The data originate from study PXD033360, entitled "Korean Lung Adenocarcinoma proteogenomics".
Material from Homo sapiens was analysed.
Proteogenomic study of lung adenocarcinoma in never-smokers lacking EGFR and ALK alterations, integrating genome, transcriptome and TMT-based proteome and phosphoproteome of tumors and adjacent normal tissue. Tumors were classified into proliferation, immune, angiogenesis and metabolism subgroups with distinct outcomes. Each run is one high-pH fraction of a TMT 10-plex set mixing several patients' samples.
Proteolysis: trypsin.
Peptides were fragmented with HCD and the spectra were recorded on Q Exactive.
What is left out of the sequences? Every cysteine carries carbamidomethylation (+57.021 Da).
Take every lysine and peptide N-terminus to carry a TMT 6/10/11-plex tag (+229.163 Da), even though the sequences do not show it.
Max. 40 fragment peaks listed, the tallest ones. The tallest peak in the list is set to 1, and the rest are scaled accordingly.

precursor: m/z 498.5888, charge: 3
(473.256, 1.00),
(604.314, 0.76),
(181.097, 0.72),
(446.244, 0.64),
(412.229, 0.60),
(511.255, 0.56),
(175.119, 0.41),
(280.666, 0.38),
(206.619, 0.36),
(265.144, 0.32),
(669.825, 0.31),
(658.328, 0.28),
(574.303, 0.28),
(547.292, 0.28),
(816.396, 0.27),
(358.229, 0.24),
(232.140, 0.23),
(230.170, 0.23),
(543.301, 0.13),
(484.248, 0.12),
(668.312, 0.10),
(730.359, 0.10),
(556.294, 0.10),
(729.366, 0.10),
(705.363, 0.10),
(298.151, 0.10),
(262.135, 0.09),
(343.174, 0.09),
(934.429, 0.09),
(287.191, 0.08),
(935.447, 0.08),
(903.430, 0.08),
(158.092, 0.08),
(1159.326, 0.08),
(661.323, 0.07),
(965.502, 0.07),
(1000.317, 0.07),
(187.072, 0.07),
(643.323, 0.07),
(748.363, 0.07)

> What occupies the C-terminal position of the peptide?
R, that is, arginine.

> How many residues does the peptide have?
Its length is 12 residues.

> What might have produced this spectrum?
GADTSSADRQTR (confidence 0.99)

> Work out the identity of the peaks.
* 158.09 = y1-17
* 175.12 = y1
* 187.07 = internal-AD
* 230.17 = tag ion
* 280.67 = y4(2+)
* 287.19 = b1
* 343.17 = internal-ADR
* 358.23 = b2
* 473.26 = b3
* 511.26 = y9(2+)
* 543.30 = y4-17
* 556.29 = b4-18
* 574.30 = b4
* 643.32 = b5-18
* 658.33 = y5-17
* 729.37 = y6-17
* 730.36 = b6-18
* 748.36 = b6
* 816.40 = y7-17
* 903.43 = y8-17
* 934.43 = b8

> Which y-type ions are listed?
y1, y4 and y9.

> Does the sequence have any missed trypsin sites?
1 altogether: after R9.

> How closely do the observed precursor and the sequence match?
The theoretical value, m/z 498.5884, yields a relative error of +0.9 ppm.